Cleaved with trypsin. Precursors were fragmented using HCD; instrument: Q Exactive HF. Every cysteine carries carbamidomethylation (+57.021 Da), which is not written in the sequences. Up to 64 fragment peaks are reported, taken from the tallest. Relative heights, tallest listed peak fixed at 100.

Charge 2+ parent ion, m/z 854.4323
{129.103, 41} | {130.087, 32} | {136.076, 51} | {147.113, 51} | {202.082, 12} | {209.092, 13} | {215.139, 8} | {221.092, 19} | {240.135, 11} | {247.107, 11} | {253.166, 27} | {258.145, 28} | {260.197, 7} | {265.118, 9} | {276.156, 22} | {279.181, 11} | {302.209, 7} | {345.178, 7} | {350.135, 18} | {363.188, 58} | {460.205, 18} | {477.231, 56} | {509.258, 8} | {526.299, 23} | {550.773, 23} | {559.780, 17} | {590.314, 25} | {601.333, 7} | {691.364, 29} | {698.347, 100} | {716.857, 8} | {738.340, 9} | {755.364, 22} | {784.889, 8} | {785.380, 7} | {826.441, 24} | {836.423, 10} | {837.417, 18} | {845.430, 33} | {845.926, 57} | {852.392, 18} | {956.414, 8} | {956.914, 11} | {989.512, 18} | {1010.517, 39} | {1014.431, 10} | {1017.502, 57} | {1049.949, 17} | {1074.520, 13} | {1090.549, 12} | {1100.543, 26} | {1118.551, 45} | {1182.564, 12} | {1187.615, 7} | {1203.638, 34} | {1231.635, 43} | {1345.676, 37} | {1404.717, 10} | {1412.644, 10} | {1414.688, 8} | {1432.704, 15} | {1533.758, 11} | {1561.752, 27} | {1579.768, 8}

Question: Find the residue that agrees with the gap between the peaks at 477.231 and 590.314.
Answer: The separation is 113.083, consistent with leucine or isoleucine (L/I) at residue mass 113.084.

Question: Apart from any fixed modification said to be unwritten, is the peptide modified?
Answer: Yes, namely an acetaldehyde adduct on the N-terminus.

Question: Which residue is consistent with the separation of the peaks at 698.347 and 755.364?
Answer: Here the gap is 57.017, a match for glycine (G) with its residue mass of 57.021.

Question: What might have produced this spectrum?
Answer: (+26)-LRTEGDGVYTLNSEK
Match probability: 0.85
Next best: none

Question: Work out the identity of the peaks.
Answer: b6 (698.347), y3 (363.188), b9 (1017.502), parent-NH3++ (845.926), y4 (477.231), y1 (147.113), Imm-Y (136.076), b10 (1118.551), b11 (1231.635), y1-H2O (129.103), y9 (1010.517), b12 (1345.676), a11 (1203.638), parent-H2O++ (845.430), y1-NH3 (130.087), y6 (691.364), y2-H2O (258.145), b14 (1561.752), b10-H2O (1100.543), y5 (590.314), b4 (526.299), b10-H2O++ (550.773), y2 (276.156), b7 (755.364), y4-NH3 (460.205), a9 (989.512), b8-NH3 (837.417), b10++ (559.780), b13 (1432.704), a10 (1090.549), y11 (1182.564), internal-NS (202.082), internal-YT-H2O (247.107), a14 (1533.758), b2-NH3 (279.181), a13 (1404.717), y13 (1412.644), b8-H2O (836.423), internal-YT (265.118), b7-NH3 (738.340), internal-TL (215.139), y14++ (784.889), b13++ (716.857), b9++ (509.258), b13-H2O (1414.688), y3-H2O (345.178)

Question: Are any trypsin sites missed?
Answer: 1, namely after R2.

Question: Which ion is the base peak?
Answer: m/z: 698.347 | Ion: b6 | Description: the first 6 residues (LRTEGD), charge 1+

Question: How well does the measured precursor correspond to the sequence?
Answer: theoretical_mz=854.4310; error=+1.5 ppm.